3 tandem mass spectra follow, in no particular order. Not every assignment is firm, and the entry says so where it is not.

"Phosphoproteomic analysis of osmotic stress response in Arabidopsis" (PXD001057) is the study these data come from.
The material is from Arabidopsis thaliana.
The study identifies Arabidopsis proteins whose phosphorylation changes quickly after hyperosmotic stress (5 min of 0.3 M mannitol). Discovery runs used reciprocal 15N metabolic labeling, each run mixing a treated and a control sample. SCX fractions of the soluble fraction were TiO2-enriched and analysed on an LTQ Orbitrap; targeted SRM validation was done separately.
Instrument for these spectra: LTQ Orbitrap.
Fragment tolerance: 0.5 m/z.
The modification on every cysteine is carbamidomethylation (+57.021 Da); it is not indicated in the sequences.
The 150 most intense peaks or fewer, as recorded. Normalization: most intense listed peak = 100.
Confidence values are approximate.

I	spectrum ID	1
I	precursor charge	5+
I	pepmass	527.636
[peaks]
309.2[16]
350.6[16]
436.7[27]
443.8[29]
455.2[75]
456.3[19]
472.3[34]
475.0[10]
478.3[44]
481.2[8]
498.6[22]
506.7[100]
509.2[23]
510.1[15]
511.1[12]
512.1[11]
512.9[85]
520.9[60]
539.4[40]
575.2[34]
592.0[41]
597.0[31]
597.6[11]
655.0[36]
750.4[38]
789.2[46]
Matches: none found
Neutral mass: 2633.144 Da

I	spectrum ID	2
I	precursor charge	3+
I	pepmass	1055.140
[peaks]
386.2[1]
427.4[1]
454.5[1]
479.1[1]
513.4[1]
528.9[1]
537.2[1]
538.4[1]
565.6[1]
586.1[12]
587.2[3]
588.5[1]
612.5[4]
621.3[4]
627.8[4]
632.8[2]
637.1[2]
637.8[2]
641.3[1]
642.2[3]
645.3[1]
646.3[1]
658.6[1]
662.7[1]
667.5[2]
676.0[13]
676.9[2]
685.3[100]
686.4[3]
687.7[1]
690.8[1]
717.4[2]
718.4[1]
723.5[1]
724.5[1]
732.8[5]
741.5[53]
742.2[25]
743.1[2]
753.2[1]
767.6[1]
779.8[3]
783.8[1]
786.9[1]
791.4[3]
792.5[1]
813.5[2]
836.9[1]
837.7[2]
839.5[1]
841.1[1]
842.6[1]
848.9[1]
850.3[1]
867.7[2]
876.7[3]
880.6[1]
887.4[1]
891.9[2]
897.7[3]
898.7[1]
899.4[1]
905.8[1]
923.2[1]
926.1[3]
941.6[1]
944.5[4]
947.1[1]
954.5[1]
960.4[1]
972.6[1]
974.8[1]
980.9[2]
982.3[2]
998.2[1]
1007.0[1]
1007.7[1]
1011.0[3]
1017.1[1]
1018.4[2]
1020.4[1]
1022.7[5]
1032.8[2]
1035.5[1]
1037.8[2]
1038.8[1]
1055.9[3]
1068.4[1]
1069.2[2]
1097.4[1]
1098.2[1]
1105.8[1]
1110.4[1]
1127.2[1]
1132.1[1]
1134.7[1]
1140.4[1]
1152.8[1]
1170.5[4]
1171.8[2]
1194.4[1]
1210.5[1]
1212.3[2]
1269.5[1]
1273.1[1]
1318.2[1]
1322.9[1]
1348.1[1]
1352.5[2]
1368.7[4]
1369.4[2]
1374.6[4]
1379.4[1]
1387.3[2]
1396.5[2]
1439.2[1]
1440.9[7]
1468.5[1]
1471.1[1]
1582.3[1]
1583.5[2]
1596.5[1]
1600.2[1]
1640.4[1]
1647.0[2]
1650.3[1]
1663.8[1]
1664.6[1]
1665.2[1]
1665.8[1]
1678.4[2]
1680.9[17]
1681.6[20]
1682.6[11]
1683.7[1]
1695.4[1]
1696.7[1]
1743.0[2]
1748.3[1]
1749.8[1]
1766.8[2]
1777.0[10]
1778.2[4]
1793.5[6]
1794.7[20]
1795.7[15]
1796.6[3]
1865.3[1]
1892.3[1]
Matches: unassigned
Neutral mass: 3162.398 Da

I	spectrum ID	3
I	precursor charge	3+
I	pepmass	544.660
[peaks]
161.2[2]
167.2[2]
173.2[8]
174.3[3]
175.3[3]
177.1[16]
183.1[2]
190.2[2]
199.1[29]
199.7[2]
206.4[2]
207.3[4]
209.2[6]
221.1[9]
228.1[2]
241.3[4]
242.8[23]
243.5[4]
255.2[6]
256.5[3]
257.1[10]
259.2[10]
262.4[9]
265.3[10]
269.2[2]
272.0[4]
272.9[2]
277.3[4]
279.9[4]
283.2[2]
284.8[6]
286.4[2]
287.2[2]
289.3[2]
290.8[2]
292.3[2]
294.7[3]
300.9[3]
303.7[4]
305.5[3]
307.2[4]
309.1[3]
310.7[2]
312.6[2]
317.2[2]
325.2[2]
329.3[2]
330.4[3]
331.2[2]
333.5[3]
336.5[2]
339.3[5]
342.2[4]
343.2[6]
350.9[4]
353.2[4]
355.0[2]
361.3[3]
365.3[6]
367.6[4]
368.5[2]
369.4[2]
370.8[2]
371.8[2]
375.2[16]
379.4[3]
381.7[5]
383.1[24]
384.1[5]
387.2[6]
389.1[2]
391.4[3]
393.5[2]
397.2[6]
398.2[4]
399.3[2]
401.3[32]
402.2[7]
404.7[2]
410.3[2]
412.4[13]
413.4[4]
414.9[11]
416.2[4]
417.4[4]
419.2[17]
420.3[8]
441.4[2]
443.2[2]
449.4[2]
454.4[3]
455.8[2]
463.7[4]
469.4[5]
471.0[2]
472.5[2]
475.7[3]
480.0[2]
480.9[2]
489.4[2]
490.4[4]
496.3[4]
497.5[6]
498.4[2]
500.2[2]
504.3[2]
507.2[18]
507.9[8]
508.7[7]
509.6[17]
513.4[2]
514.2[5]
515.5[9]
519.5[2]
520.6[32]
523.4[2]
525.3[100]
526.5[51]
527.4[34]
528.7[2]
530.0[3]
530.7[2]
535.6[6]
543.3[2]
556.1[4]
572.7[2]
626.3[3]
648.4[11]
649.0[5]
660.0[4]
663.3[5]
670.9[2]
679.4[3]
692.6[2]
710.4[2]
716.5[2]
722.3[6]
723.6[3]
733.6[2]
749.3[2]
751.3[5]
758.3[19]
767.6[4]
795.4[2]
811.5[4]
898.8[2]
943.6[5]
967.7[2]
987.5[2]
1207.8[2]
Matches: not identified
Neutral mass: 1630.958 Da